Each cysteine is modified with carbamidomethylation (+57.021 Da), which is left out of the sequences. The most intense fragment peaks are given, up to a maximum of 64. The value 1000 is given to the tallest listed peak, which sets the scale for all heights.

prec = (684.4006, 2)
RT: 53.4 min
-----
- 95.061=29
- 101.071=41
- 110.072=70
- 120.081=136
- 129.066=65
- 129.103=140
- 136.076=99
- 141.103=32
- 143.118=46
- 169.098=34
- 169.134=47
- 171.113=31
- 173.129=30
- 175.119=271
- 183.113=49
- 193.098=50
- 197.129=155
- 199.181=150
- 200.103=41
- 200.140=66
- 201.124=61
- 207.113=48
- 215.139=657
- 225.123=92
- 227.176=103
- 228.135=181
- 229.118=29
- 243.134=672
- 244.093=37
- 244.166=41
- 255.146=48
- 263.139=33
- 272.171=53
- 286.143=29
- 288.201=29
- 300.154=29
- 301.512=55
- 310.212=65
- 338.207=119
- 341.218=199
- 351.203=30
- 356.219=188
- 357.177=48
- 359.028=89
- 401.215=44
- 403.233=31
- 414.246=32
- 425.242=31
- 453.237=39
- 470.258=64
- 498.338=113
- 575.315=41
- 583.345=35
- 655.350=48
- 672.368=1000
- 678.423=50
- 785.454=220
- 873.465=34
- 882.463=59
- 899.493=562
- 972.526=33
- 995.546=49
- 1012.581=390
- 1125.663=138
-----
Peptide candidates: {"EIILNLPATVER": 0.99}
Modified residues: none | Elemental formula: C61H106N16O19 | Calculated mass: 1366.7820 Da | Mass error: +3.4 ppm | Backbone bonds with an ion: 8 of 11 | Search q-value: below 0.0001 | Source protein: 2-isopropylmalate synthase (leuA, A0ABY6I4Y8) | Protein positions: 228-239 | Protein's organism: Streptomyces peucetius
Peak identities: 175.119: y1 | 403.233: y3 | 575.315: y5 | 672.368: y6 | 785.454: y7 | 899.493: y8 | 1012.581: y9 | 1125.663: y10 | 243.134: b2 | 356.219: b3 | 583.345: b5 | 882.463: y8-NH3 | 995.546: y9-NH3 | 225.123: b2-H2O | 338.207: b3-H2O | 678.423: b6-H2O | 215.139: a2 | 141.103: int. PA-CO | 169.098: int. PA | 173.129: int. TV-CO | 183.113: int. TV-H2O | 199.181: int. II-CO | 200.140: int. LN-CO | 201.124: int. TV | 227.176: int. II | 228.135: int. LN | 229.118: int. VE | 341.218: int. ILN

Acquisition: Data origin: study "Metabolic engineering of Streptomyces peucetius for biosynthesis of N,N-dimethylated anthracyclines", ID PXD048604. Derived from Streptomyces peucetius subsp. caesius. enzyme=trypsin. The mass spectrometer used was Q Exactive HF, with HCD as the fragmentation method.